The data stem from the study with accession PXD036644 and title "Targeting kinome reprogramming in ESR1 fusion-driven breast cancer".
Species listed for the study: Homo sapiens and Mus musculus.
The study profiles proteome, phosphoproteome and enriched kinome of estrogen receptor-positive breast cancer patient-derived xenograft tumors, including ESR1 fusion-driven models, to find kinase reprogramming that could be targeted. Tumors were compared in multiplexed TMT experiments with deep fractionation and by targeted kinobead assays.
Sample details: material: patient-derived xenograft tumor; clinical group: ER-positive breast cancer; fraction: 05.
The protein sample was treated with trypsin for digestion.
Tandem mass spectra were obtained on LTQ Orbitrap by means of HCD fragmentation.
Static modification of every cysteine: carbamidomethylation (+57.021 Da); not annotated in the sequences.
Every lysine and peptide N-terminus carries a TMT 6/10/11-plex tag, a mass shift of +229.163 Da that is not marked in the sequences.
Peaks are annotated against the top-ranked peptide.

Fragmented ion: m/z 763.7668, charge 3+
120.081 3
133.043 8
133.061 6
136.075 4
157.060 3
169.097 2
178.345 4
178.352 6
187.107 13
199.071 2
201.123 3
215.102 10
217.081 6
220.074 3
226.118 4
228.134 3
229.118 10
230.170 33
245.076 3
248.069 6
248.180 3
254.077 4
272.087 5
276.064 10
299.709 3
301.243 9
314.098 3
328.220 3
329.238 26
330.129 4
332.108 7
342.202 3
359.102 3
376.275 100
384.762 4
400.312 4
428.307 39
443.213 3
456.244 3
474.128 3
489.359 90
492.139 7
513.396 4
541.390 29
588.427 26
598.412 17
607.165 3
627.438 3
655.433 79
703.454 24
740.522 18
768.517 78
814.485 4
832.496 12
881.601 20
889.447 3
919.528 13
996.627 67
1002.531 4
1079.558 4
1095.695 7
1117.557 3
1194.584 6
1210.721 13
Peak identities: 133.043 C(cam) immonium, 187.107 int. DV-CO, 199.071 int. SE-H2O, 201.123 int. LD-CO, 215.102 int. DV, 217.081 int. SE, 220.074 int. CS-CO, 228.134 int. IGG, 229.118 int. LD, 230.170 intact tag, 245.076 int. ED, 248.069 int. CS, 276.064 int. DC, 301.243 a1, 314.098 int. SED-H2O, 329.238 b1, 330.129 int. DVD, 332.108 int. SED, 342.202 int. LLD, 376.275 y1, 400.312 a2, 428.307 b2, 443.213 int. LDVD, 489.359 y2, 492.139 int. DCSE, 513.396 a3, 541.390 b3, 588.427 y3, 598.412 b4, 627.438 a5, 655.433 b5, 703.454 y4, 740.522 a6, 768.517 b6, 814.485 y5-H2O, 832.496 y5, 881.601 b7, 919.528 y6, 996.627 b8, 1079.558 y7, 1095.695 b9, 1194.584 y8, 1210.721 b10
Plausible peptides:
1. VVIGGLLDVDCSEDVIK | near certain, 99%
Molecular formula: C95[13C]8H175N21[15N]2O32S | Error: +3.6 ppm | Intensity explained: 91% | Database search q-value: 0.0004 | Order not fixed by the main ion series: none